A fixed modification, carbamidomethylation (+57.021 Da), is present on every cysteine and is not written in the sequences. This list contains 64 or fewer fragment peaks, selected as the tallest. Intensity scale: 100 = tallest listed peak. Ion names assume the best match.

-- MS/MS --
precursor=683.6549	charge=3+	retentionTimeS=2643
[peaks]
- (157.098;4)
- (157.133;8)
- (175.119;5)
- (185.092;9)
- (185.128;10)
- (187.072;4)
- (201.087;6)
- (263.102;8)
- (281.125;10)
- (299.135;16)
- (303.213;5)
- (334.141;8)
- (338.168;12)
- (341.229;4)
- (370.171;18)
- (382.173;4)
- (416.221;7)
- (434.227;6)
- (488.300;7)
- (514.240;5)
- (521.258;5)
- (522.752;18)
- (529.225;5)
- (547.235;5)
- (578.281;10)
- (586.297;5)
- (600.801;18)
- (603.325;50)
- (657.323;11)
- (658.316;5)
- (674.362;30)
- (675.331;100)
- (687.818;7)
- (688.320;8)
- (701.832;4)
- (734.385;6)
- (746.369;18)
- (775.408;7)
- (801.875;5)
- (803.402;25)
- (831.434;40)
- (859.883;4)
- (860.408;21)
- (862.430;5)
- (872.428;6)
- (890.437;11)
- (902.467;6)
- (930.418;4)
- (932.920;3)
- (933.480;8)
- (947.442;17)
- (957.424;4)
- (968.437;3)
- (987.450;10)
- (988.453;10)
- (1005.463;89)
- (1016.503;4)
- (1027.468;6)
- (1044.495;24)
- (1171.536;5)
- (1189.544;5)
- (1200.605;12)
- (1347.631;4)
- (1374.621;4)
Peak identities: internal PS-CO (157.10) | internal IA-CO (157.13) | internal PS (185.09) | internal IA (185.13) | internal DA (187.07) | internal AE (201.09) | internal FD (263.10) | internal PSN-H2O (281.13) | internal PSN (299.14) | internal AFD (334.14) | y7^2 (338.17) | b3 (341.23) | internal PSNA (370.17) | y4 (434.23) | b4 (488.30) | y11-NH3^2 (514.24) | y5 (521.26) | y11^2 (522.75) | internal PGSGTE (529.23) | y6 (578.28) | b5-NH3 (586.30) | b5 (603.33) | b6 (674.36) | y7 (675.33) | b13^2 (687.82) | b13^2+i (688.32) | y8 (746.37) | a7 (775.41) | b7 (803.40) | y9 (860.41) | b8-H2O (872.43) | b8 (890.44) | y10-NH3 (930.42) | y10 (947.44) | b9-H2O (987.45) | b9-H2O+i (988.45) | b9 (1005.46) | y11-NH3 (1027.47) | y11 (1044.50) | b11-H2O (1171.54) | b11 (1189.54) | b13 (1374.62)
Peptide matches:
1. RIAFDAESDPSNAPGSGTEK (confident, 99%)
Calculated monoisotopic mass: 2047.9447 Da | Bond coverage: 14 of 19 | From protein: Engulfment and cell motility protein 2 (ELMO2, Q96JJ3) | Residues: 321-340 | Organism: Homo sapiens | Order taken from the database: R1-A3, G17-K20

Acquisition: The sample was obtained from Homo sapiens. Sample details: material: cells; genotype: EGFR T1041A; treatment: EGF; extract: EGFR immunoprecipitate; method: AP-MS, Q Exactive. Cleaved with trypsin. Acquired with HCD fragmentation.